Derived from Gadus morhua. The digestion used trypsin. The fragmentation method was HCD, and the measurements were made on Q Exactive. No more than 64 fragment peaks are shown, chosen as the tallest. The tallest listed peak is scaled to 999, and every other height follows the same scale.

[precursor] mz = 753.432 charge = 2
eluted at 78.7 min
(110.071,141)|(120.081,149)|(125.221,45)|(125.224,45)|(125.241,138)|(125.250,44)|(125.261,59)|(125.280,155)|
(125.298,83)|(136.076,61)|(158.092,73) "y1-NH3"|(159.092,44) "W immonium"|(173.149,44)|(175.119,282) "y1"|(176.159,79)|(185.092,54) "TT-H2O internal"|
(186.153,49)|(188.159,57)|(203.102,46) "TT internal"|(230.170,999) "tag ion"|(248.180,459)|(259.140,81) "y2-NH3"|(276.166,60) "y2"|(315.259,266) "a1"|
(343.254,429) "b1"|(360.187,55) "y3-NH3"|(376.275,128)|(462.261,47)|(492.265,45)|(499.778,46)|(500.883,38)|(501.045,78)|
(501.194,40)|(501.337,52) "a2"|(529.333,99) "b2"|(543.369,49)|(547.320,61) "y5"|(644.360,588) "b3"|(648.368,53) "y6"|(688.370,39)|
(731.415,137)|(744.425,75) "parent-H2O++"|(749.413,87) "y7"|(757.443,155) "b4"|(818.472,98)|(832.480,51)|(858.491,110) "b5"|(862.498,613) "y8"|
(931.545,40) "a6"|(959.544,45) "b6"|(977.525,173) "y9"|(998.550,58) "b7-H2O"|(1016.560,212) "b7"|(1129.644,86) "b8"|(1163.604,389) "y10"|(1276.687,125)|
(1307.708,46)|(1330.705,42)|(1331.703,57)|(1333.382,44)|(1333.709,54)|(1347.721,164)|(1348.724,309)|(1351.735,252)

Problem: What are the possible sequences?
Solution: [+229.1629]-LWDLTTGLTTR
Probability correct: 99%
Competing matches: none found

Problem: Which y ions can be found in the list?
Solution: y1, y2, y5, y6, y7, y8, y9 and y10.